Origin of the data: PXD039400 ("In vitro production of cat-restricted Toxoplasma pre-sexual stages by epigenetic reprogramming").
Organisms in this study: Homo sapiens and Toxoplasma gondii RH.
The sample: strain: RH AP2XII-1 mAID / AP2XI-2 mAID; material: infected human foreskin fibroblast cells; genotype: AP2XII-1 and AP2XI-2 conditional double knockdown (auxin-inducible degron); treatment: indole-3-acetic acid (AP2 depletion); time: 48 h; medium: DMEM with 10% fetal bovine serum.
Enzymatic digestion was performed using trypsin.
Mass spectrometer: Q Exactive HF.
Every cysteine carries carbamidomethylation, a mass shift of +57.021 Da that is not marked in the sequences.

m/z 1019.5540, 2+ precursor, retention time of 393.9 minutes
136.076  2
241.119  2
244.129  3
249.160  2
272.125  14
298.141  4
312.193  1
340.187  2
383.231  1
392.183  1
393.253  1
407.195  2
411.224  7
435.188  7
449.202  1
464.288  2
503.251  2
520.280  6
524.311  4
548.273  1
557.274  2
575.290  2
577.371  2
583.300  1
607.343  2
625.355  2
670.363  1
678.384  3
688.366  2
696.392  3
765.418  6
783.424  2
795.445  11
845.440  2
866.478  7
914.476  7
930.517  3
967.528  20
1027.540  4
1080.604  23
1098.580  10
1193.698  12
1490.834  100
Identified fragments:
- y3 +FVK, 393.253
- y4 +A, 464.288
- y5 +L, 577.371
- y7 +SM, 795.445
- y8 +A, 866.478
- y9 +T, 967.528
- y10 +L, 1080.604
- y11 +L, 1193.698
- y14 +PAE, 1490.834
- b3 +DGV, 272.125
- b4 +Y, 435.188
- b5 +L, 548.273
- a3, 244.129
- a4, 407.195
- a5, 520.280
- PAE internal, 298.141
- LPAE internal, 411.224
- PAELL internal, 524.311
- PAELLT internal, 625.355
- immonium Y, 136.076
Putative peptide: DGVYLPAELLTASMLAFVK
Confidence: 99%
PTMs: none
Elemental formula: C95H152N20O27S
Precursor error: +3.8 ppm
Share of listed intensity explained: 79%
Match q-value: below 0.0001
From protein: DnaK family protein (BN1205_067845, V4ZFG5)
Position in protein: 187-205
Organism: Toxoplasma gondii
Order not fixed by the main ion series: D1-V3, P6-E8, S13-M14, F17-K19